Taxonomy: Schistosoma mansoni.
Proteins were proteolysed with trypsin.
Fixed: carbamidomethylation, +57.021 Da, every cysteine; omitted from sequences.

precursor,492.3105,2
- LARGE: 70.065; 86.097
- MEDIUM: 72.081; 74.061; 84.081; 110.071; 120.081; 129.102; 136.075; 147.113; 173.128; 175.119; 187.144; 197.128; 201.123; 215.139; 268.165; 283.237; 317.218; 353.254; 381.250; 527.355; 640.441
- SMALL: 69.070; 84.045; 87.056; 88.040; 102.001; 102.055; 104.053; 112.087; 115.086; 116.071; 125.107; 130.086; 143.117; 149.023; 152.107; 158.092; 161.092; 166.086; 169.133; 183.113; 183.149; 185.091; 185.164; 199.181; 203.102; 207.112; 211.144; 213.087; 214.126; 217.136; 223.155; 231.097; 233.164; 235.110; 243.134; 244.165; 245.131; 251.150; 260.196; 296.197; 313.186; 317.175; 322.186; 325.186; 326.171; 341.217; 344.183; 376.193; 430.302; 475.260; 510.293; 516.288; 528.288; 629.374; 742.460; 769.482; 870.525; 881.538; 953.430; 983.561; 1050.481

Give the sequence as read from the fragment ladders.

Since the precursor at m/z 492.3105 has charge 2+, its neutral mass is 982.606 Da.

y series, read from the C-terminus, starting from water plus a proton (19.018):
y1 147.113: +128.095 = K
y2 260.196: +113.083 = L/I
y3 317.218: +57.022 = G
y4 430.302: +113.084 = L/I
y5 527.355: +97.053 = P
y6 640.441: +113.086 = L/I
y7 769.482: +129.041 = E
y8 870.525: +101.043 = T
Final y -> MH+: 113.09 = L/I

b series (read from the N-terminus; start 1.007, a proton):
b2 215.139: +214.132 = maybe L/I + T; order not shown
b3 344.183: +129.044 = E

matched_peptide = LTELPLGIK; calculated_mass = 982.606 Da. These steps cannot tell L from I.

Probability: 0.99
Peak labels: immonium P 70.065, immonium T 74.061, immonium E-H2O 84.045, immonium K-NH3 84.081, immonium L/I 86.097, immonium E 102.055, y1-H2O 129.102, y1-NH3 130.086, y1 147.113, int LP-CO 183.149, a2 187.144, b2-H2O 197.128, int TE-CO 203.102, int LP 211.144, int TE-H2O 213.087, b2 215.139, int TE 231.097, int EL 243.134, y2 260.196, int PLG 268.165, y3 317.218, b3-H2O 326.171, b3 344.183, int LPLG 381.250, y4 430.302, y5 527.355, y6 640.441, y7 769.482, y8 870.525